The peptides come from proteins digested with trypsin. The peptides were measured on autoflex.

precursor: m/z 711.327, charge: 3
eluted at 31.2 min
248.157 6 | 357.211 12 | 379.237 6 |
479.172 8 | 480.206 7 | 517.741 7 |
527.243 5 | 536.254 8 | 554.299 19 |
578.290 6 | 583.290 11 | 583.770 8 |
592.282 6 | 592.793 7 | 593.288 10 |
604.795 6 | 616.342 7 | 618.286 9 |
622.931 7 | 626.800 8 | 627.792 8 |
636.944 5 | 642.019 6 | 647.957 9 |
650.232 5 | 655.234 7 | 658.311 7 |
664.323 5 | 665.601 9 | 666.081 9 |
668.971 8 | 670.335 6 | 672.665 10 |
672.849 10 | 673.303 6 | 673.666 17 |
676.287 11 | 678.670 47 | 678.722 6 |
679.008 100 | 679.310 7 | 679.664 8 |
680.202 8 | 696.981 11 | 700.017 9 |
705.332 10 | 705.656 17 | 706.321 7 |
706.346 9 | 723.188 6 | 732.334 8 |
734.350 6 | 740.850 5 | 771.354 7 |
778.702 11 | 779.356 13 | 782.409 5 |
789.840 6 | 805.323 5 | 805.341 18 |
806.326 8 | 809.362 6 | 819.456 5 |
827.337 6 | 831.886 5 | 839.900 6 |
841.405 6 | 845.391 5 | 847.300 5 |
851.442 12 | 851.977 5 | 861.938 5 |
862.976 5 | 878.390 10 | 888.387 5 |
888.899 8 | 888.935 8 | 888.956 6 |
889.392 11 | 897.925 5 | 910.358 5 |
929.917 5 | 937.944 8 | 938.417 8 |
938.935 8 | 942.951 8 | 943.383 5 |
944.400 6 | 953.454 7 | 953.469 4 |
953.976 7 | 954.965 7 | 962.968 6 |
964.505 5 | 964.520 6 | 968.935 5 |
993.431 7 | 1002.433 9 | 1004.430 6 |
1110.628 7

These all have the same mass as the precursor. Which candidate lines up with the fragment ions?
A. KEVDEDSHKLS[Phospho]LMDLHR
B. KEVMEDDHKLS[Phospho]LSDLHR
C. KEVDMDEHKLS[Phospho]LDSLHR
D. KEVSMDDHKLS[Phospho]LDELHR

(D)
In terms of matched b and y ions, the counts are 4 for A, 5 for B, 4 for C and 12 for D.

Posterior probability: 0.99
Fragment annotation: 357.21 b3+, 527.24 b9-NH3++, 554.30 y4+, 583.29 b10-H2O++, 583.77 b10-NH3++, 592.28 b10++, 626.80 b11-H3PO4++, 664.32 y10++, 672.85 y11-H3PO4++, 678.67 precursor-H3PO4+++, 679.01 precursor-H3PO4+++ isotope, 705.33 precursor-H2O+++, 705.66 precursor-NH3+++, 732.33 b12++, 740.85 b13-H3PO4++, 779.36 y12++, 782.41 y6+, 789.84 b13++, 805.34 b7+, 851.44 y7-H3PO4+, 861.94 b15-H3PO4++, 888.39 y14++, 888.94 y15-H3PO4++, 937.94 y15++, 953.45 y16-H3PO4++, 964.52 y8-H3PO4+, 993.43 y16-H2O++, 1002.43 y16++